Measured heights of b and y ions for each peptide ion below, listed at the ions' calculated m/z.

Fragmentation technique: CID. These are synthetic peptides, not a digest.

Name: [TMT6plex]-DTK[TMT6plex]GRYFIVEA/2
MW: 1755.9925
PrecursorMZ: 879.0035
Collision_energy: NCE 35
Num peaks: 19
345.197 110 b1
446.245 20 b2
508.816 50 b5++
590.348 30 b6++
656.385 40 y9++
663.882 220 b7++
706.909 739 y10++
720.424 190 b8++
769.958 380 b9++
803.503 60 b3
834.480 999 b10++
860.524 140 b4
897.483 10 y7
954.504 40 y8
1016.625 10 b5
1311.762 20 y9
1412.810 70 y10
1439.841 20 b8
1538.910 20 b9

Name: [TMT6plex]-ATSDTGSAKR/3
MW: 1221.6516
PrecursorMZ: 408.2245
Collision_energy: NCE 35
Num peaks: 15
175.119 50 y1
231.145 67 y4++
259.656 117 y5++
301.207 233 b1
303.214 50 y2
310.180 999 y6++
367.693 33 y7++
374.251 133 y3
461.283 150 y4
489.287 67 b3
518.305 233 y5
604.314 716 b4
619.352 33 y6
705.362 50 b5
762.383 33 b6

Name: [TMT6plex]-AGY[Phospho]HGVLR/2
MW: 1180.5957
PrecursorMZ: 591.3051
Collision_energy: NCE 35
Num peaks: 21
175.119 360 y1
222.650 559 y4++
288.203 509 y2
301.207 290 b1
358.229 200 b2
369.662 60 b4++
387.271 170 y3
398.173 460 b5++
412.694 50 y6++
441.205 90 y7++
444.293 549 y4
447.707 949 b6++
504.249 899 b7++
581.352 210 y5
601.258 140 b3
738.317 400 b4
795.339 230 b5
824.381 90 y6
881.403 639 y7
894.407 789 b6
1007.491 999 b7

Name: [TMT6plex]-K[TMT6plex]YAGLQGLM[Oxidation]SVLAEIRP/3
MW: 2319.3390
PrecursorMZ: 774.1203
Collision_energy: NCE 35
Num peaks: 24
385.256 444 y3
439.779 222 b4++
496.321 333 b5++
514.298 111 y4
560.350 888 b6++
585.336 333 y5
587.428 111 b1
588.861 999 b7++
645.403 666 b8++
698.420 555 y6
718.920 555 b9++
721.905 222 y13++
750.491 111 b2
762.436 111 b10++
797.488 222 y7
811.971 444 b11++
868.513 333 b12++
884.520 444 y8
904.031 444 b13++
968.553 999 b14++
991.634 222 b5
1025.095 222 b15++
1031.555 222 y9
1201.661 222 y11

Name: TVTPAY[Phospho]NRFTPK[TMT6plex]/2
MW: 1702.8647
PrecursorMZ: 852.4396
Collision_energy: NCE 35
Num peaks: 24
302.171 10 b3
376.276 90 y1
470.261 10 b5
473.328 290 y2
496.298 20 y6++
574.376 50 y3
617.813 20 y7++
653.331 120 y8++
701.858 999 y9++
713.291 20 b6
721.445 100 y4
752.382 460 y10++
801.916 30 y11++
827.333 20 b7
877.546 20 y5
983.435 30 b8
991.589 40 y6
1130.503 40 b9
1231.551 60 b10
1234.618 20 y7
1305.655 30 y8
1328.604 20 b11
1402.708 80 y9
1503.756 20 y10